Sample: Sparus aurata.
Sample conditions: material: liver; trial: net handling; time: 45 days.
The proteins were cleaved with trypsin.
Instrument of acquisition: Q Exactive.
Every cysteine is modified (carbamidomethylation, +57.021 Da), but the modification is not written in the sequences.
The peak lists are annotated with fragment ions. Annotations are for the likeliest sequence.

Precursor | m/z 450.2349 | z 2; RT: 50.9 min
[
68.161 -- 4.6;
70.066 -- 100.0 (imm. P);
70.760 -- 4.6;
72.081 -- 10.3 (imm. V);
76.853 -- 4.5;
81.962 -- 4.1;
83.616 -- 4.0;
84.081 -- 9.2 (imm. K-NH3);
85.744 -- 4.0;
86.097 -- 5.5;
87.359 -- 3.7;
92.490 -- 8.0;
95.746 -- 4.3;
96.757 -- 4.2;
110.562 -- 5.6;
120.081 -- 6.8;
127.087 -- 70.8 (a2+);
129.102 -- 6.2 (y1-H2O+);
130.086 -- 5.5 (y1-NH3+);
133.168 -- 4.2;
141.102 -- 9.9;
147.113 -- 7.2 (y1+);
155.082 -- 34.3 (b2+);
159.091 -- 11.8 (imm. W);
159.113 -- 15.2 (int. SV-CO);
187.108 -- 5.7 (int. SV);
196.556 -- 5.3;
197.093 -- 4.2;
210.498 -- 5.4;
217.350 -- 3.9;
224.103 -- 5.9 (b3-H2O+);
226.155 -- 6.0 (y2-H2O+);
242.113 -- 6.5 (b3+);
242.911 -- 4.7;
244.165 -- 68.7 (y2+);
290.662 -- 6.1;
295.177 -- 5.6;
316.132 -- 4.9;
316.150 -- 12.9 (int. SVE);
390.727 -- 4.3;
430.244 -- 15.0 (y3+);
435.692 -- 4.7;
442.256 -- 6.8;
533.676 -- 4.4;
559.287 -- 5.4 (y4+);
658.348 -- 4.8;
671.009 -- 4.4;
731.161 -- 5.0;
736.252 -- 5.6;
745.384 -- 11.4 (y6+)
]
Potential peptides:
- GPSVEWPK | near certain, 99%
PTMs: none | Chemical formula: C42H62N10O12 | Theoretical neutral mass: 898.4549 Da | Matched intensity: 72% | Bond coverage: 6 of 7 | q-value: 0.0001 | From protein: UTP--glucose-1-phosphate uridylyltransferase (UGP2, A0A671WT44) | Residues: 68-75 | Protein's organism: Sparus aurata | Order taken from the database: G1-P2